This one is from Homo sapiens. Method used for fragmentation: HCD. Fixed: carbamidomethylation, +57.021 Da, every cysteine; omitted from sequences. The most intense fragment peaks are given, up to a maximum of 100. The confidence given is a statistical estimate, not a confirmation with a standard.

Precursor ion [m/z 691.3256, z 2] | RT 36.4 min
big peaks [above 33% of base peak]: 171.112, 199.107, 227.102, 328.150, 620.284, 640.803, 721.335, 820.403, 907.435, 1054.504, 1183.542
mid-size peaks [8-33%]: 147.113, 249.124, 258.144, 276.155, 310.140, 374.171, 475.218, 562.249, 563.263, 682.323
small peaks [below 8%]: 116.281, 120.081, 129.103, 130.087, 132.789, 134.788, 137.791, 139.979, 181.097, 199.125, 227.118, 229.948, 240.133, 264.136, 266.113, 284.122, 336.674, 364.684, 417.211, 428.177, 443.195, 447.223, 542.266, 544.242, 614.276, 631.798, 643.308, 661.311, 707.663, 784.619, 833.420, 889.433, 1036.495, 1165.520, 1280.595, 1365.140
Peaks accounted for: 120.081 [Imm-F] | 129.103 [y1-H2O] | 130.087 [y1-NH3] | 147.113 [y1] | 171.112 [a2] | 181.097 [b2-H2O] | 199.107 [b2] | 227.102 [PE internal] | 258.144 [y2-H2O] | 276.155 [y2] | 310.140 [b3-H2O] | 328.150 [b3] | 374.171 [PEF internal] | 447.223 [a4] | 475.218 [b4] | 544.242 [b5-H2O] | 562.249 [b5] | 563.263 [y5] | 620.284 [y6] | 631.798 [y12-H2O 2+] | 640.803 [y12 2+] | 643.308 [b6-H2O] | 661.311 [b6] | 682.323 [precursor-H2O 2+] | 721.335 [y7] | 820.403 [y8] | 889.433 [y9-H2O] | 907.435 [y9] | 1036.495 [y10-H2O] | 1054.504 [y10] | 1183.542 [y11] | 1280.595 [y12]
Ranked matches:
1. TPEFSVTGGTEEK - 99%
Modified residues: none; Elemental formula: C59H92N14O24; Calculated mass: 1380.6409 Da; Mass error: -3.1 ppm; Share of listed intensity explained: 91%; Backbone bonds with an ion: 10 of 12; From protein: RPA-interacting protein (RPAIN, Q86UA6); Residues: 190-202